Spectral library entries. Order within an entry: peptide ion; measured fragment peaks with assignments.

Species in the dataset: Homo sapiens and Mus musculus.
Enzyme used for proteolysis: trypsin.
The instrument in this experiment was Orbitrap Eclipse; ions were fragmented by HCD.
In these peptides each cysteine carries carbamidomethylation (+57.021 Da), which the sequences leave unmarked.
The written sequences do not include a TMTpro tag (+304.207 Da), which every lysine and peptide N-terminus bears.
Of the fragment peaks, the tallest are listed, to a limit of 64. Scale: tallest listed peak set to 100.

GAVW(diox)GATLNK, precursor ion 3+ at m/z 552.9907
• (120.081,8)
• (136.076,9)
• (146.060,11)
• (173.092,6) (AT internal)
• (174.055,51)
• (175.119,6)
• (181.471,4)
• (181.478,42)
• (185.071,4)
• (187.144,26) (TL-CO internal)
• (191.082,7)
• (202.050,9)
• (212.103,9) (GAT-H2O internal)
• (213.066,8)
• (215.139,4) (TL internal)
• (230.114,5) (GAT internal)
• (230.170,16)
• (231.077,9)
• (232.177,5)
• (233.180,11)
• (240.077,12)
• (276.098,8) (W(diox)G internal)
• (305.215,35) (tag ion)
• (323.225,10)
• (362.236,15) (b1)
• (375.709,11)
• (386.209,34)
• (388.288,20)
• (395.136,4)
• (404.220,9)
• (405.278,13) (a2)
• (418.299,8)
• (432.270,7)
• (433.273,78) (b2)
• (434.257,4)
• (440.283,5)
• (450.317,5)
• (451.320,63) (y1)
• (452.283,12)
• (461.304,7)
• (504.347,16) (a3)
• (523.801,4)
• (531.339,4)
• (532.342,94) (b3)
• (546.357,4)
• (548.336,16) (y2-NH3)
• (548.368,5)
• (549.368,72)
• (564.361,8)
• (565.363,100) (y2)
• (575.384,4)
• (576.331,4)
• (661.420,5) (y3-NH3)
• (678.447,19) (y3)
• (722.415,5) (a4)
• (750.410,36) (b4)
• (779.439,4) (a5)
• (779.494,9) (y4)
• (807.431,56) (b5)
• (850.473,16) (a6)
• (878.468,30) (b6)
• (935.492,6)
• (961.505,25) (b7-H2O)
• (979.516,9) (b7)
Confidence: 90%

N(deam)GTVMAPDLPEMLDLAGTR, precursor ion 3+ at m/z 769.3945
• (141.102,2)
• (158.092,3) (y1-NH3)
• (175.119,9) (y1)
• (181.476,16)
• (185.092,13) (PD-CO internal)
• (199.108,12) (PE-CO internal)
• (201.123,3) (TV internal)
• (213.087,60) (PD internal)
• (227.103,26) (PE internal)
• (229.118,3) (DL internal)
• (230.170,4)
• (258.156,3) (y2-H2O)
• (259.140,2) (y2-NH3)
• (276.167,2) (y2)
• (279.134,2)
• (280.166,3)
• (280.654,2)
• (284.124,10) (APD internal)
• (298.176,4)
• (305.215,3) (tag ion)
• (316.162,4) (y3-NH3)
• (326.171,9) (PDL internal)
• (330.188,3)
• (333.188,6) (y3)
• (358.143,13) (PEM internal)
• (360.159,3) (MLD internal)
• (387.199,3) (y4-NH3)
• (404.225,9) (y4)
• (420.242,14) (b1)
• (451.320,3)
• (471.227,4) (LPEM internal)
• (477.263,5) (b2)
• (517.310,46) (y5)
• (534.285,6)
• (540.249,2)
• (550.316,10) (a3)
• (551.782,2) (y10 2+)
• (560.300,16) (b3-H2O)
• (578.311,55) (b3)
• (586.254,11) (PEMLD internal)
• (615.310,2) (y6-NH3)
• (632.336,17) (y6)
• (633.349,5)
• (649.384,18) (a4)
• (659.369,11) (b4-H2O)
• (671.343,2)
• (676.377,3)
• (677.379,100) (b4)
• (699.338,3) (PEMLDL internal)
• (745.420,15) (y7)
• (780.424,6) (a5)
• (808.419,57) (b5)
• (851.461,3) (a6)
• (876.460,28) (y8)
• (879.456,37) (b6)
• (987.492,4) (y9-H2O)
• (1005.503,17) (y9)
• (1084.545,4) (y10-H2O)
• (1091.536,14) (b8)
• (1102.555,82) (y10)
• (1204.618,2) (b9)
• (1215.639,13) (y11)
• (1330.666,5) (y12)
• (1427.718,15) (y13)
Confidence: 99%